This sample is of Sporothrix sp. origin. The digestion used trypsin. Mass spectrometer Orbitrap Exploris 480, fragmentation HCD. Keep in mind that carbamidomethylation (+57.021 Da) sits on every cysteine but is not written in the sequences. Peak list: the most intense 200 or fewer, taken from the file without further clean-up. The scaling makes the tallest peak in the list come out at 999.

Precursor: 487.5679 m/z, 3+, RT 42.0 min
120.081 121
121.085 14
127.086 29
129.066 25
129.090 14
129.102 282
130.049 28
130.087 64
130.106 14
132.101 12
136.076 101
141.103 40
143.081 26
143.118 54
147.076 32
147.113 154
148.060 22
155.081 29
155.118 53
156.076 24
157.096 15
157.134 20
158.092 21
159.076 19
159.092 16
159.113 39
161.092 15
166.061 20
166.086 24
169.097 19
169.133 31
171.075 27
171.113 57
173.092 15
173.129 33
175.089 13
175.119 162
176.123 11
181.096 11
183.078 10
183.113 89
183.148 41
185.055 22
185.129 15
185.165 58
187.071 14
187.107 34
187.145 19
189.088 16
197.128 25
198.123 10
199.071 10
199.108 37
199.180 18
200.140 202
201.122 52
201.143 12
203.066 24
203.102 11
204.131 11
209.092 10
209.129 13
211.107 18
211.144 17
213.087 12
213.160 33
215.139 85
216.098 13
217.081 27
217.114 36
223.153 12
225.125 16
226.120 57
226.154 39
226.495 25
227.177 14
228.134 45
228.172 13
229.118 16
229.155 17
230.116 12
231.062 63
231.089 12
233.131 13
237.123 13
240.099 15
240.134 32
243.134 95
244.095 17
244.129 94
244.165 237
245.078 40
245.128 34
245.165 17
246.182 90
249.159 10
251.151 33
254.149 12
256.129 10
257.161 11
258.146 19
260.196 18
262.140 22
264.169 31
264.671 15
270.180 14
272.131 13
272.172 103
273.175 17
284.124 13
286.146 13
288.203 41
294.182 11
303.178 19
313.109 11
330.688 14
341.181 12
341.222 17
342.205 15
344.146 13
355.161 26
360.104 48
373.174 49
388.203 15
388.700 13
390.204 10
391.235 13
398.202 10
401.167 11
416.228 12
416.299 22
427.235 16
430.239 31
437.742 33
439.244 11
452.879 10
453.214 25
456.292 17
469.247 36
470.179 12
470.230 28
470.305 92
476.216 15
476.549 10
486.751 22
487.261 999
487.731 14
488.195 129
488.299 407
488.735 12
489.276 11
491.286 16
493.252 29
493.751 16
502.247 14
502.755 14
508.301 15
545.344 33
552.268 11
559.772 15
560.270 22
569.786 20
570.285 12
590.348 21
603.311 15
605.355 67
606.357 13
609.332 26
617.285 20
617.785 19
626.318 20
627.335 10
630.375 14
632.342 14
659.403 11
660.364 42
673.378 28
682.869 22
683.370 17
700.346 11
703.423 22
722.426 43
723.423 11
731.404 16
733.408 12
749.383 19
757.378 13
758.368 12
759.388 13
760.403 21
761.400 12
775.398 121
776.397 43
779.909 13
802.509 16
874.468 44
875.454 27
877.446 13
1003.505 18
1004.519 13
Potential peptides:
1. NLDDEVDDEKLR (very high, 99%)
PTMs: none
Molecular formula: C59H97N17O26
Precursor mass error: +1.9 ppm
Share of listed intensity explained: 14%
Bonds covered: 10 of 11
Residues whose order the peaks leave open: N1-L2
Assignments:
158.092  y1-NH3
175.119  y1
176.123  y1 isotope
200.140  a2
201.143  a2 isotope
211.107  b2-NH3
228.134  b2
264.169  y4-H2O²⁺
264.671  y4-H2O²⁺ isotope
288.203  y2
330.688  y5²⁺
388.203  y6²⁺
416.299  y3
437.742  y7²⁺
493.252  y8-H2O²⁺
493.751  y8-H2O²⁺ isotope
545.344  y4
559.772  y9²⁺
617.285  y10²⁺
617.785  y10²⁺ isotope
660.364  y5
757.378  y6-H2O
758.368  y6-NH3
775.398  y6
776.397  y6 isotope
874.468  y7
1003.505  y8